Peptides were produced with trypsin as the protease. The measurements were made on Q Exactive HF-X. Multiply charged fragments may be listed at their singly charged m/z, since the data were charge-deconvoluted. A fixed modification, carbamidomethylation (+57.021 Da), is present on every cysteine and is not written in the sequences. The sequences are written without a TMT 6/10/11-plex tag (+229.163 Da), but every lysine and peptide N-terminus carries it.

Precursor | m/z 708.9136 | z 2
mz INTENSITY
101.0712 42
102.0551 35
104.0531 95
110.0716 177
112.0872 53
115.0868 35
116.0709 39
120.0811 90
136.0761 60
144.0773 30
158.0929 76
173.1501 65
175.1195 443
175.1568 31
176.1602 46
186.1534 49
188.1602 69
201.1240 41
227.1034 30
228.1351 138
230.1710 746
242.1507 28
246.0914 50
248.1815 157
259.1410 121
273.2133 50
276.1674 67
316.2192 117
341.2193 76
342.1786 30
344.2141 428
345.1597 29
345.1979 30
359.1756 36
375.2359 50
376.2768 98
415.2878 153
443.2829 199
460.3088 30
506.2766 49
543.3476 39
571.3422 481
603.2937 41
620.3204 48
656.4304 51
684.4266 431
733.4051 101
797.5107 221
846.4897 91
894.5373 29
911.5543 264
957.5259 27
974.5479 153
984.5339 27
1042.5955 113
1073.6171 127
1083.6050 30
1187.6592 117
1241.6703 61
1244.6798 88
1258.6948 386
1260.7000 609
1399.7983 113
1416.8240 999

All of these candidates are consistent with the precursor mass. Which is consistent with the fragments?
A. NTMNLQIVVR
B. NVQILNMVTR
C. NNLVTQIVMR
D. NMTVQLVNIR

Option B, NVQILNMVTR. b and y ions matched in the spectrum: 3 for A, 16 for B, 5 for C and 3 for D.

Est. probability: 99%
Explained peaks:
- 101.0712: imm Q
- 104.0531: imm M
- 112.0872: imm R-NH3
- 158.0929: y1-NH3
- 175.1195: y1
- 201.1240: internal VT
- 228.1351: internal VQ
- 230.1710: whole tag
- 242.1507: internal QI
- 246.0914: internal NM
- 259.1410: y2-NH3
- 276.1674: y2
- 316.2192: a1
- 341.2193: internal VQI
- 344.2141: b1
- 345.1597: internal NMV
- 359.1756: internal LNM
- 375.2359: y3
- 415.2878: a2
- 443.2829: b2
- 506.2766: y4
- 543.3476: a3
- 571.3422: b3
- 603.2937: y5-NH3
- 620.3204: y5
- 656.4304: a4
- 684.4266: b4
- 733.4051: y6
- 797.5107: b5
- 846.4897: y7
- 911.5543: b6
- 957.5259: y8-NH3
- 974.5479: y8
- 1042.5955: b7
- 1073.6171: y9
- 1416.8240: prec